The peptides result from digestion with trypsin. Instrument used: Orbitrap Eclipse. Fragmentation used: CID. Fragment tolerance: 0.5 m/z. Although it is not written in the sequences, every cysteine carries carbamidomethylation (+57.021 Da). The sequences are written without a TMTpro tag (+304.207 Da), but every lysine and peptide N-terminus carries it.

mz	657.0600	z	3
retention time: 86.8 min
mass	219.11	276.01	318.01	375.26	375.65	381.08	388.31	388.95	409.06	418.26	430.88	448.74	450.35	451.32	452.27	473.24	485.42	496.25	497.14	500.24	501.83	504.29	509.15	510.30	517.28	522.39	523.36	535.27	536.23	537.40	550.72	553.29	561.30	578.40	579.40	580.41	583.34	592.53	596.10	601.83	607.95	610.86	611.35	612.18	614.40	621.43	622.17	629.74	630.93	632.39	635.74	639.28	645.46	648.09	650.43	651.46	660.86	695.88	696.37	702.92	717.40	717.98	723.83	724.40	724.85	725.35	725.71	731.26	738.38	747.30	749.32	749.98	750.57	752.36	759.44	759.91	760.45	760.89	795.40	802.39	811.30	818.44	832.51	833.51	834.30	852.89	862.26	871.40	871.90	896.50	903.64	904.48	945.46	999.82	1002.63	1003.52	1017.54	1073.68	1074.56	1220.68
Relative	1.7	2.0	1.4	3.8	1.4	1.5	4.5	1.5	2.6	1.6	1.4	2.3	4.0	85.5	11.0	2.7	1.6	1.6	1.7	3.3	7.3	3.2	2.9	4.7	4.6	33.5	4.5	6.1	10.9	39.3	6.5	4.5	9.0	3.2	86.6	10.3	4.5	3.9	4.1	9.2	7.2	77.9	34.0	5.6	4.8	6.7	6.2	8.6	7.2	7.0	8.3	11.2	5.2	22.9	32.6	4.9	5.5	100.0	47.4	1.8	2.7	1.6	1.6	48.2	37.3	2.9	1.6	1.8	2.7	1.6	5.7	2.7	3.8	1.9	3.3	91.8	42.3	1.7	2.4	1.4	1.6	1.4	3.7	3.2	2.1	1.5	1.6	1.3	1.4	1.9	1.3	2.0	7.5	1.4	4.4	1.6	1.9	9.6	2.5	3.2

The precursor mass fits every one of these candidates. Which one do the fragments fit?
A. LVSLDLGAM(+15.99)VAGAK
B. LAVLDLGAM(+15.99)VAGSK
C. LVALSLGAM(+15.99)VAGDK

A, peptide LVSLDLGAM(+15.99)VAGAK. Ion types: b and y; matched: 16 for A, 2 for B and 4 for C.

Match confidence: secure, 99%
Annotation: 451.32 = y1+ | 522.39 = y2+ | 579.40 = y3+ | 650.43 = y4+ | 375.26 = y5++ | 448.74 = y6++ | 717.40 = b4+ | 832.51 = b5+ | 1002.63 = b7+ | 501.83 = b7++ | 1073.68 = b8+ | 537.40 = b8++ | 1220.68 = b9+ | 610.86 = b9++ | 695.88 = b11++ | 724.40 = b12++ | 759.91 = b13++ | 632.39 = y4-H2O+ | 601.83 = b9-H2O++ | 561.30 = y3-H2O+ or y9-NH3++ | 452.27 = y1+ isotope | 523.36 = y2+ isotope | 580.41 = y3+ isotope | 651.46 = y4+ isotope | 1003.52 = b7+ isotope | 1074.56 = b8+ isotope